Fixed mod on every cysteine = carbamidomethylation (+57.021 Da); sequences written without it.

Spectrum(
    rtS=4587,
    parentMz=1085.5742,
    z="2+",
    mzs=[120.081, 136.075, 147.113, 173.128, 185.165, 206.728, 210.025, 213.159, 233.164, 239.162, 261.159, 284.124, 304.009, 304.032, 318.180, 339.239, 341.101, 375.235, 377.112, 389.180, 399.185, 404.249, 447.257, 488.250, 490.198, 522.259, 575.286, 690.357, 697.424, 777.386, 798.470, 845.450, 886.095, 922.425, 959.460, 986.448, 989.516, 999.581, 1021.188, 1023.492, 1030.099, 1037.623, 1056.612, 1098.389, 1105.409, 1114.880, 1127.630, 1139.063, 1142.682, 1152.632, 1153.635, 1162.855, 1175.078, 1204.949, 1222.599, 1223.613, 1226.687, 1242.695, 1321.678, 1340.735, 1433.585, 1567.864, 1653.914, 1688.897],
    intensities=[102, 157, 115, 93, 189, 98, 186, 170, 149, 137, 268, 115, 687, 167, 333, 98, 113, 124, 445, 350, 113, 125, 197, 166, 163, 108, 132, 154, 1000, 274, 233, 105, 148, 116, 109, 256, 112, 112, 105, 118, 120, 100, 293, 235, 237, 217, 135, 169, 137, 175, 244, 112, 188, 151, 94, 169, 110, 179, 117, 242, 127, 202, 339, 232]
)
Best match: NDM(ox)LLNINVESLTPPVASVK 0.99
Monoisotopic mass: 2169.1351 Da
Precursor error: -0.6 ppm
Share of listed intensity explained: 24%
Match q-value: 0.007
Protein: Zona pellucida sperm-binding protein 2 (ZP2, Q05996)
Location: 470-489
Organism: Homo sapiens
Ions assigned:
  697.42 y7+
  377.11 b3+
  1340.74 y13+
  798.47 y8+
  1567.86 y15+
  488.25 int M(ox)LLN
  490.20 b4+
  1127.63 y11+
  404.25 y4+
  147.11 y1+
  1226.69 y12+

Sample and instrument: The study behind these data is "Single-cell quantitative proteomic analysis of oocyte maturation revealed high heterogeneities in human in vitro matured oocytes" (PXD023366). The sample was obtained from Homo sapiens. Sample details: material: oocyte (single cell); time: metaphase II; treatment: in vivo maturation. Cleaved with trypsin. MS instrument: Q Exactive HF | fragmentation: HCD.